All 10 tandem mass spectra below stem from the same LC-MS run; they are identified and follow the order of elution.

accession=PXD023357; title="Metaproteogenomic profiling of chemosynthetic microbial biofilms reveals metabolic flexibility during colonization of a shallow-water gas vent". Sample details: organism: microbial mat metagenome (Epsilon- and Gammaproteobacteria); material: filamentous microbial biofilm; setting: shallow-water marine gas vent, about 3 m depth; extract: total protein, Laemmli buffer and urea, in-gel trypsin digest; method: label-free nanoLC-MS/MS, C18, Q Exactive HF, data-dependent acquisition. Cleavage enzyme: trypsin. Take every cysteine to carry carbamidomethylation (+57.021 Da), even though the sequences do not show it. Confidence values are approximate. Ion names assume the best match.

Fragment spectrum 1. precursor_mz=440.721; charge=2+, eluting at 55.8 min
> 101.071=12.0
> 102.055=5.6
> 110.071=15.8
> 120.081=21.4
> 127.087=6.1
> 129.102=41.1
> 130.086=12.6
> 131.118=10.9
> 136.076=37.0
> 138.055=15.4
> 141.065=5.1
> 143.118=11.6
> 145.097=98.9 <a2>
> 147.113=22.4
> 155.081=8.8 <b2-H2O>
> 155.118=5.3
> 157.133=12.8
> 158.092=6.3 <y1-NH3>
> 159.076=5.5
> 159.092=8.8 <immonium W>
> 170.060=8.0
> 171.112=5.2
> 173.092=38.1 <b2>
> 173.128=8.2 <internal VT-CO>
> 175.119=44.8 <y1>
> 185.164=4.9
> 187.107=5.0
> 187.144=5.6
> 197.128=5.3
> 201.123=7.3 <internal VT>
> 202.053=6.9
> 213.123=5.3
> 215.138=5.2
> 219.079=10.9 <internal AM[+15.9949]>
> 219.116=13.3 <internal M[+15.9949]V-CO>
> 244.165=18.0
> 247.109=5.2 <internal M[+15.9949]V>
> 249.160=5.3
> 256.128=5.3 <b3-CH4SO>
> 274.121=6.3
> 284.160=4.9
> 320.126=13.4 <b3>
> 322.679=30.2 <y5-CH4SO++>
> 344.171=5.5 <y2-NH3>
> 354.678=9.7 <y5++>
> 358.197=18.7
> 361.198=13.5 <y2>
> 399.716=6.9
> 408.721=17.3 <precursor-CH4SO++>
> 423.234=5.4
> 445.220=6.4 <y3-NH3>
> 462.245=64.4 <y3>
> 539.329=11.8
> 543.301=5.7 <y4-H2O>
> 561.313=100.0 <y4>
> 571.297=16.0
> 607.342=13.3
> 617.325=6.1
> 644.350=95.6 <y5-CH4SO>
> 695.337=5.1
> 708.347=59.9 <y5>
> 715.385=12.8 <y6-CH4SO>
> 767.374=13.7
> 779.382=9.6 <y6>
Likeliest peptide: TAM[+15.9949]VTWR
Est. probability: 0.99
Lower-ranked matches: -
PTMs: oxidation on M3 | Order taken from the database: none

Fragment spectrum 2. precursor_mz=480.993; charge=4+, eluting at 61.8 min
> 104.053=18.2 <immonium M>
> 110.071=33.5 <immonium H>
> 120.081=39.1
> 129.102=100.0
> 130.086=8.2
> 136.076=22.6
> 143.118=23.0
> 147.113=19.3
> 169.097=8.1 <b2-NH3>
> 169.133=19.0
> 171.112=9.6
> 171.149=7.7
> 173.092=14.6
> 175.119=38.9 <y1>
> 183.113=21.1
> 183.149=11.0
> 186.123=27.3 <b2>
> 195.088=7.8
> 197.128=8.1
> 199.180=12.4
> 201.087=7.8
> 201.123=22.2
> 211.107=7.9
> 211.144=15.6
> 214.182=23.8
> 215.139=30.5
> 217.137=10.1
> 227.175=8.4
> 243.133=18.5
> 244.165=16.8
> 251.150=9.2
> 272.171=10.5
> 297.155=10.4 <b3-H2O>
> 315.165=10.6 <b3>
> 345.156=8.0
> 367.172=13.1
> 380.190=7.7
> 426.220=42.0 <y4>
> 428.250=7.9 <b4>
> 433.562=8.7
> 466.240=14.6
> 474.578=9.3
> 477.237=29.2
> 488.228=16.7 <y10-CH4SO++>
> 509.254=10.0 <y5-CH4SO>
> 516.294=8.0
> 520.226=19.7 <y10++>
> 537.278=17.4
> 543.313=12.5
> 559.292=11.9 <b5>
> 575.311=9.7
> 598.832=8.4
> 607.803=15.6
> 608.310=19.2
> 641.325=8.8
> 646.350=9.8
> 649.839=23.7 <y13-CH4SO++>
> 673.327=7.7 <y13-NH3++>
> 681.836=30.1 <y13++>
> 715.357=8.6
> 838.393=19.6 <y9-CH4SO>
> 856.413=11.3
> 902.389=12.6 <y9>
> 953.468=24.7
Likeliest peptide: GKELMPLLHGGSQM[+15.9949]GGHR
Est. probability: 0.90
Lower-ranked matches: -
PTMs: oxidation on M14 | Order taken from the database: G1-K2, P6-L8, G10-M14, G15-H17

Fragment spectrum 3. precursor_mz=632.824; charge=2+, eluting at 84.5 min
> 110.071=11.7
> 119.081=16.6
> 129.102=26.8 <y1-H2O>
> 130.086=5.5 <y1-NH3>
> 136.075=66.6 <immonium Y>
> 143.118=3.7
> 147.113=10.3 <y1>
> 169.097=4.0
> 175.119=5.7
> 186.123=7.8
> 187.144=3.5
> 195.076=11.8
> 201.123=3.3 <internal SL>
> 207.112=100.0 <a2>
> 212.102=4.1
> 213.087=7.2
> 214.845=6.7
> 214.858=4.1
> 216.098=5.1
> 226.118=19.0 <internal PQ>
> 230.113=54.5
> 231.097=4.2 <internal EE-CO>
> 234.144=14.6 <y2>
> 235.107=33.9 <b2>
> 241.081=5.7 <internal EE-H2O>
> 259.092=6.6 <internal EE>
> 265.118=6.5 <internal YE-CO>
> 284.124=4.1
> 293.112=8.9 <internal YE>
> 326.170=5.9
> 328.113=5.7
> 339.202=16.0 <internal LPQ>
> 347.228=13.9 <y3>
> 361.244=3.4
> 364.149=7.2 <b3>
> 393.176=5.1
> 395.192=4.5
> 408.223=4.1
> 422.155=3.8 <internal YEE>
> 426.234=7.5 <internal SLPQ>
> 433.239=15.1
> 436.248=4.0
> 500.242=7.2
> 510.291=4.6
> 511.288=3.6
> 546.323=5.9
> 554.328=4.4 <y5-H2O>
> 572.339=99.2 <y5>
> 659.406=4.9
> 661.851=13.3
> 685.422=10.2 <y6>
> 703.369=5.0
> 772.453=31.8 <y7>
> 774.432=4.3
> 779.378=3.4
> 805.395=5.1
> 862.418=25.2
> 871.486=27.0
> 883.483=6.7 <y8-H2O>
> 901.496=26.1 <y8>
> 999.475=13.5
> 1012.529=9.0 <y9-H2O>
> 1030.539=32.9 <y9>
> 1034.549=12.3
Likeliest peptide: AYEESLPQLSK
Est. probability: 0.99
Lower-ranked matches: -
PTMs: none | Order taken from the database: A1-Y2, P7-Q8

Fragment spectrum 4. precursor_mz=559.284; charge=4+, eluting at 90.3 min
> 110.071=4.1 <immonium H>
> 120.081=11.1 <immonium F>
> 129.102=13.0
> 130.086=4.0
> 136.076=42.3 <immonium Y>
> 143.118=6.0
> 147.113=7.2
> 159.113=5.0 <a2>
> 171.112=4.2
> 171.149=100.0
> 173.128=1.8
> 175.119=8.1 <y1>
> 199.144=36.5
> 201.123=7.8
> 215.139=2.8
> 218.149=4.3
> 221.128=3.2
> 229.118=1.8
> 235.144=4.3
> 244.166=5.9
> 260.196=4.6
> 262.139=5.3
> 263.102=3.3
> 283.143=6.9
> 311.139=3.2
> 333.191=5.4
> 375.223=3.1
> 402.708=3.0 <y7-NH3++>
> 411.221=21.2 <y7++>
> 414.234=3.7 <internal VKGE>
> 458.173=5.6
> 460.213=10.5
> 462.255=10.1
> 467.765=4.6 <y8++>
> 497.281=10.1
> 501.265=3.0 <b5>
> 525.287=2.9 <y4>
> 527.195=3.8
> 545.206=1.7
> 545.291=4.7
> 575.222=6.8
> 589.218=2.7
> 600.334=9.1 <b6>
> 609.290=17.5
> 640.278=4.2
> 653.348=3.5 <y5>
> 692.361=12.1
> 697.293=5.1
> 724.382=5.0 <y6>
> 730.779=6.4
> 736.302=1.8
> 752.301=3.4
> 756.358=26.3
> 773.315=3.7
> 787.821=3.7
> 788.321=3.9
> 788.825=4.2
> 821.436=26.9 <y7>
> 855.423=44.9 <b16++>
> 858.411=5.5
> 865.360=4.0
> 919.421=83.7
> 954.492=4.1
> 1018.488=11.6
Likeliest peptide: SVKGEVYSSTFDLPAQNHVR
Est. probability: 0.90
Lower-ranked matches: -
PTMs: none | Order taken from the database: S1-E5, Y7-D12, N17-V19
Probably mixed in: VVYFM[+15.9949]SIDK [z=2] - y1 147.113, b2 199.144, y2 262.139, y3 375.223, y4 462.255, y5 609.290, y6 756.358, y7 919.421, y8 1018.488

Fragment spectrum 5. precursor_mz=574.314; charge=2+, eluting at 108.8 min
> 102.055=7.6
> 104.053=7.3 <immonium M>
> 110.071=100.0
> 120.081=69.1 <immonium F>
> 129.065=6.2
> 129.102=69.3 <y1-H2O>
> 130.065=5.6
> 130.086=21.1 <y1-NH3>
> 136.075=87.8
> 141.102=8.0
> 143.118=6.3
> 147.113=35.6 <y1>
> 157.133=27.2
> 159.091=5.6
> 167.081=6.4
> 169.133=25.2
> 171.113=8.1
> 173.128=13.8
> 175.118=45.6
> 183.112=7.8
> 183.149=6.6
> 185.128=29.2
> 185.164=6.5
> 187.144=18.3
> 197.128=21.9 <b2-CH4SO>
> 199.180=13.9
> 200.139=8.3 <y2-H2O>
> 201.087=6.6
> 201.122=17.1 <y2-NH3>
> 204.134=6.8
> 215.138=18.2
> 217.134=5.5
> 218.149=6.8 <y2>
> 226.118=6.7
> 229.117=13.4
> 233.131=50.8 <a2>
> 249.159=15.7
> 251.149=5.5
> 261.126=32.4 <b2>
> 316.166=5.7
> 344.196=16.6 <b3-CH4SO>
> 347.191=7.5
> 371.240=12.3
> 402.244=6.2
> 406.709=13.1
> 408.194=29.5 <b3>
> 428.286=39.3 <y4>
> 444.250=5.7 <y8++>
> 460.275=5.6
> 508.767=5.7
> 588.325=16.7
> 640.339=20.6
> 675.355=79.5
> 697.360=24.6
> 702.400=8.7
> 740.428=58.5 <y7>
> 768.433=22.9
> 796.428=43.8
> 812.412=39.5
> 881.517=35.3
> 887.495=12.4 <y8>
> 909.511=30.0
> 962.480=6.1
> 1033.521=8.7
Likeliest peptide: M[+15.9949]LFPNTPLAK
Est. probability: 0.98
Lower-ranked matches: -
PTMs: oxidation on M1 | Order taken from the database: M1-L2, P4-T6, P7-L8

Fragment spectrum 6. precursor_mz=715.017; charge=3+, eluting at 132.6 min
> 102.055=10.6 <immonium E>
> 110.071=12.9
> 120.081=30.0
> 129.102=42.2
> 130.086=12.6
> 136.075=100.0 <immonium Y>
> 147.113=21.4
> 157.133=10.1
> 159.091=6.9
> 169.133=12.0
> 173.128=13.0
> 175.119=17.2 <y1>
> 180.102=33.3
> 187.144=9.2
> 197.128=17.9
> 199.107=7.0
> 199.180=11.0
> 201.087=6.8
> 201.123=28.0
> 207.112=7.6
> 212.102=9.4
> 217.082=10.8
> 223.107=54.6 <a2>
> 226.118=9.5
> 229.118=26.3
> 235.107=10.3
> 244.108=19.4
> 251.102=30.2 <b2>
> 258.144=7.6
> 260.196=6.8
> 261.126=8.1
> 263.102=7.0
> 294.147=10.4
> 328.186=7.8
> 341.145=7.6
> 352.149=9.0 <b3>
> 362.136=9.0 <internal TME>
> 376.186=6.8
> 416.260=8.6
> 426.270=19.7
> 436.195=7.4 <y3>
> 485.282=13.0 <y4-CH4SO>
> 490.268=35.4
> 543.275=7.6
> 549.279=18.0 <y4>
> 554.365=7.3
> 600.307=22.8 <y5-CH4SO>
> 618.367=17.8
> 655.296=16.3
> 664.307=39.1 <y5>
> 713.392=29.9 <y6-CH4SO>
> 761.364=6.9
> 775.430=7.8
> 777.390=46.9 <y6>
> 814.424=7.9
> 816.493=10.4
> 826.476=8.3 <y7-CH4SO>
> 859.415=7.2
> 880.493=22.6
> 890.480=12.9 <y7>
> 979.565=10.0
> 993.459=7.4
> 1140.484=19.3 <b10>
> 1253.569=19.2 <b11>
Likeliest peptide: SYTMEVGKDELILDLM[+15.9949]NR
Est. probability: 0.99
Lower-ranked matches: -
PTMs: oxidation on M16 | Order taken from the database: S1-Y2, M4-E10, M16-N17

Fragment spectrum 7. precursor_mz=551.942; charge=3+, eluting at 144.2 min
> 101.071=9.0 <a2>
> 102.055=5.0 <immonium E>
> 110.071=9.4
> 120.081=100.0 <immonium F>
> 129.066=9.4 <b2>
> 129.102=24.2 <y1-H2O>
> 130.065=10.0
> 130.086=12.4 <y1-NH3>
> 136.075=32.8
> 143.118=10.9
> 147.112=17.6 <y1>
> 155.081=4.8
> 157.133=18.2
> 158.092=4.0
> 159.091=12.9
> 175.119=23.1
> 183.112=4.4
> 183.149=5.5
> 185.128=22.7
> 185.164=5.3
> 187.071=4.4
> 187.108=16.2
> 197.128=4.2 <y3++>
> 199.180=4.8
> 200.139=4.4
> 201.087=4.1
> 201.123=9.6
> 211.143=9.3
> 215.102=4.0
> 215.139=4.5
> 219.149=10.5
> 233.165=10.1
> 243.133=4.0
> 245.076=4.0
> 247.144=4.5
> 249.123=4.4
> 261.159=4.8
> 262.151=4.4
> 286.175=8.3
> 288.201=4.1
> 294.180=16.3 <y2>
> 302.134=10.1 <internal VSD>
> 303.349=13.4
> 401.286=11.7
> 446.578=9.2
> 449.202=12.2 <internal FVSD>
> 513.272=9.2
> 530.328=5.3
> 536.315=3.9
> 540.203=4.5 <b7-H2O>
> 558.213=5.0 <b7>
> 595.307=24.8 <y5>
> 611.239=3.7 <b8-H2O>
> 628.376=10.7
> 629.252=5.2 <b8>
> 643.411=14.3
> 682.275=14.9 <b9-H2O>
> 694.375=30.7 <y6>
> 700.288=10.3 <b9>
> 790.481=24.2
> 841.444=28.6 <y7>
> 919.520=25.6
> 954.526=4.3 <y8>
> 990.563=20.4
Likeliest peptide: AGAGGDEAALFVSDVFK
Est. probability: 0.99
Lower-ranked matches: -
PTMs: none | Order taken from the database: A1-G2, A3-E7, S13-D14

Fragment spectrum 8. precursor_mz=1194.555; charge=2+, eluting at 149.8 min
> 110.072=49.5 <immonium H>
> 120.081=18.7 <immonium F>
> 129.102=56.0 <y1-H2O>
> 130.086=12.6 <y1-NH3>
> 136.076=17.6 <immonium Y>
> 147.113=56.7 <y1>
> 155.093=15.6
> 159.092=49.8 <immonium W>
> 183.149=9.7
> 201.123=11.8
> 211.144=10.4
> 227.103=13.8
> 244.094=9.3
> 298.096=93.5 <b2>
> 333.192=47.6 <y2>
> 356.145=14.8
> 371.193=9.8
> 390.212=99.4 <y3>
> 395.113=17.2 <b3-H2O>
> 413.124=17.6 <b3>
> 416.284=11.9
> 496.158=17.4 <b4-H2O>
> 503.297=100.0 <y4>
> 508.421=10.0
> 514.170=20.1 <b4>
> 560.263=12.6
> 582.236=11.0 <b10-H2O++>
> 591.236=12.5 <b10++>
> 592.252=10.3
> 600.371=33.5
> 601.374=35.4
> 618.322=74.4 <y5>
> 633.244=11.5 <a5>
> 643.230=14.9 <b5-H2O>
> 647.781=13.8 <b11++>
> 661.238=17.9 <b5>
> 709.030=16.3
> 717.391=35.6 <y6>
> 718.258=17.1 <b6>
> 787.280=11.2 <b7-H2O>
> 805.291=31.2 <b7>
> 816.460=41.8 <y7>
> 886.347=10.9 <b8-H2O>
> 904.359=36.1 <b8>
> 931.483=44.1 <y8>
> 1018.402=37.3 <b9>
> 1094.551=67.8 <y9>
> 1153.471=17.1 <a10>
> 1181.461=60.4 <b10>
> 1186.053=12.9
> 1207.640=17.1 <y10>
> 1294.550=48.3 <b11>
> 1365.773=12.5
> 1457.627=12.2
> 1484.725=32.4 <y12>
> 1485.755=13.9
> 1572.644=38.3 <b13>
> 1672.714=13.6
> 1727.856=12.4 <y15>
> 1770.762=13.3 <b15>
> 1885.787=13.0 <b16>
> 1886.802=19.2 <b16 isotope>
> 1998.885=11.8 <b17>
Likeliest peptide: HCDTFGSVNYIYDVVDIGWK
Est. probability: 0.99
Lower-ranked matches: -
PTMs: only the fixed ones | Order taken from the database: H1-C2

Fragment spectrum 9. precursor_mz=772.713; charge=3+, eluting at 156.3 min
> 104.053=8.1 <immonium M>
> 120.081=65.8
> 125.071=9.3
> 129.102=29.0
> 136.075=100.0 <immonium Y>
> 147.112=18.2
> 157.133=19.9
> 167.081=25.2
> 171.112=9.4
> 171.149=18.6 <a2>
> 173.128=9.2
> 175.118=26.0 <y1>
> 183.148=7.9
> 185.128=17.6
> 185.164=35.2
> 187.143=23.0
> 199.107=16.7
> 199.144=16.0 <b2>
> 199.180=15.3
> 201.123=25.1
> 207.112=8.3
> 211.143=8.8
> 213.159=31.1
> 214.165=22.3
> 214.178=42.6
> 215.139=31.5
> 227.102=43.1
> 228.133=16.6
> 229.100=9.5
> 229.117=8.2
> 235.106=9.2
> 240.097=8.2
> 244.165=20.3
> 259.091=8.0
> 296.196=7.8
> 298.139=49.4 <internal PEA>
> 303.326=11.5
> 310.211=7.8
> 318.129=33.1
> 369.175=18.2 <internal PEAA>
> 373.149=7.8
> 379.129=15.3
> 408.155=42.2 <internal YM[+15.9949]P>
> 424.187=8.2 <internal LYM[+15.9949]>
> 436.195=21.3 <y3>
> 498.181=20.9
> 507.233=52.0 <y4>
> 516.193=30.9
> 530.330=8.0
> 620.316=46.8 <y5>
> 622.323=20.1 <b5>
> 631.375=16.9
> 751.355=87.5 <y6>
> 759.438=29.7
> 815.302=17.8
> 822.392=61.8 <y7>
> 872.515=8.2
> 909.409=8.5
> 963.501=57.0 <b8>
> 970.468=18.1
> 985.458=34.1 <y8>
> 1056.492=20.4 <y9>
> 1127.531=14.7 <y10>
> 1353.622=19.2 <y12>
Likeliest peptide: VVLYM[+15.9949]PMIPEAAYAMLACTR
Est. probability: 0.95
Lower-ranked matches: -
PTMs: oxidation on M5 | Order taken from the database: L3-M5, P6-I8, P9-E10, C18-T19

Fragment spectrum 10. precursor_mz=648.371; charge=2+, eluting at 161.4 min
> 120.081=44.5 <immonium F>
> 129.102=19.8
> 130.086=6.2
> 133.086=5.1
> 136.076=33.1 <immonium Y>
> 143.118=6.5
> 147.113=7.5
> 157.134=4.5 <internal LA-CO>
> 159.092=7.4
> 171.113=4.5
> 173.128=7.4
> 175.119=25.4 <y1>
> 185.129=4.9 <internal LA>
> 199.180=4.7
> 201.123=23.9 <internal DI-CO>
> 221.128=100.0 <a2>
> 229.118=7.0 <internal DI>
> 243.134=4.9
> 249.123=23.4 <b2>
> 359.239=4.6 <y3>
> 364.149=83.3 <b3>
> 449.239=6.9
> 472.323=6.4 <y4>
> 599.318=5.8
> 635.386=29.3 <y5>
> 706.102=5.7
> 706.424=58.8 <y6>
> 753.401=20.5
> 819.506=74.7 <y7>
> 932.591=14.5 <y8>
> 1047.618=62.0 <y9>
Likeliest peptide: TFDILAYLALR
Est. probability: 0.99
Lower-ranked matches: -
PTMs: none | Order taken from the database: T1-F2, A9-L10